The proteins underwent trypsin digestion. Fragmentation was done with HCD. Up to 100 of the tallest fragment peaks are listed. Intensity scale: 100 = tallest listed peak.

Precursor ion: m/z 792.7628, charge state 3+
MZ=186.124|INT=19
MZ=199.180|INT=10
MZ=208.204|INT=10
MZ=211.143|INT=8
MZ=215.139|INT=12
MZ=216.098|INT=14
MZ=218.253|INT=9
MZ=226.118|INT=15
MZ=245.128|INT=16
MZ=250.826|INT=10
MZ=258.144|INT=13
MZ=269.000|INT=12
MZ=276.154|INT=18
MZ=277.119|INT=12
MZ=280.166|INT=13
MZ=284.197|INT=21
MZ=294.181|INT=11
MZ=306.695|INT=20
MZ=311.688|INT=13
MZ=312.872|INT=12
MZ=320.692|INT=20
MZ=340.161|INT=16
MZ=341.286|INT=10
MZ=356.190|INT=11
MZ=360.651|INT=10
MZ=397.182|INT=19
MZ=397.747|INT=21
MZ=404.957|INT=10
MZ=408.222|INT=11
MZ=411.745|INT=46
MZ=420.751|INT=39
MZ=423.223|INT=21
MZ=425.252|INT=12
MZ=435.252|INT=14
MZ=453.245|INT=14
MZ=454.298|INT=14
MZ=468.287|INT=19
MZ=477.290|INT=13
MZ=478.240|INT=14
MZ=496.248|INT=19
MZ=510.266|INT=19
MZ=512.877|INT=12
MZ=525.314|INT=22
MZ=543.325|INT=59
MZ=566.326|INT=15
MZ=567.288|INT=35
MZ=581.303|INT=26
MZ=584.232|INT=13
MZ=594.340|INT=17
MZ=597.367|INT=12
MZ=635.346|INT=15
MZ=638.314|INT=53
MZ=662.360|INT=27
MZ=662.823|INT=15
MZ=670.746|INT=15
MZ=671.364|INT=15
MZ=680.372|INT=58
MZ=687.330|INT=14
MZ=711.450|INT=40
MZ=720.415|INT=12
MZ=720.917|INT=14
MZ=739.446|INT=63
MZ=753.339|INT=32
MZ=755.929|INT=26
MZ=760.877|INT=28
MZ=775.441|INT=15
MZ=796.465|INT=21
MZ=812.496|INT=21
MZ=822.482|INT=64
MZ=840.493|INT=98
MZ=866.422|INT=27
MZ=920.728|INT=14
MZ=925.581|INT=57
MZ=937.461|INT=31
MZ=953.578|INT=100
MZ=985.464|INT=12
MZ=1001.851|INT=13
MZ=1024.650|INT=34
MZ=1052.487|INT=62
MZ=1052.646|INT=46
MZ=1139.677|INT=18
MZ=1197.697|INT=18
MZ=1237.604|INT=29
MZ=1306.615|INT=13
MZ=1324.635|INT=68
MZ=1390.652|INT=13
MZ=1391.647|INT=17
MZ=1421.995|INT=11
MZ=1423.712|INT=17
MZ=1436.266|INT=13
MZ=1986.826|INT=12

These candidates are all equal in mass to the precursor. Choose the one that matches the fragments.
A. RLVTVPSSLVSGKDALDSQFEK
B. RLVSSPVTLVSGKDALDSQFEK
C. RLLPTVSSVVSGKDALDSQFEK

Answer: B
Counting the matched b and y ions gives 19 for A, 22 for B and 17 for C.

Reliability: 0.99
Peak identities: 186.124 int. GK | 215.139 int. TL | 216.098 int. SQ | 258.144 y_2-H2O | 276.154 y_2 | 277.119 int. FE | 311.688 b_6-H2O²⁺ | 320.692 b_6²⁺ | 411.745 b_8-H2O²⁺ | 420.751 b_8²⁺ | 423.223 y_3 | 468.287 b_9-H2O²⁺ | 477.290 b_9²⁺ | 525.314 b_5-H2O | 543.325 b_5 | 638.314 y_5 | 662.823 y_12²⁺ | 711.450 a_7 | 720.415 b_14²⁺ | 720.917 b_14²⁺ isotope | 739.446 b_7 | 753.339 y_6 | 755.929 b_15²⁺ | 812.496 a_8 | 822.482 b_8-H2O | 840.493 b_8 | 866.422 y_7 | 925.581 a_9 | 937.461 y_8 | 953.578 b_9 | 1024.650 a_10 | 1052.487 y_9 | 1052.646 b_10 | 1139.677 b_11 | 1237.604 y_11 | 1306.615 y_12-H2O | 1324.635 y_12 | 1423.712 y_13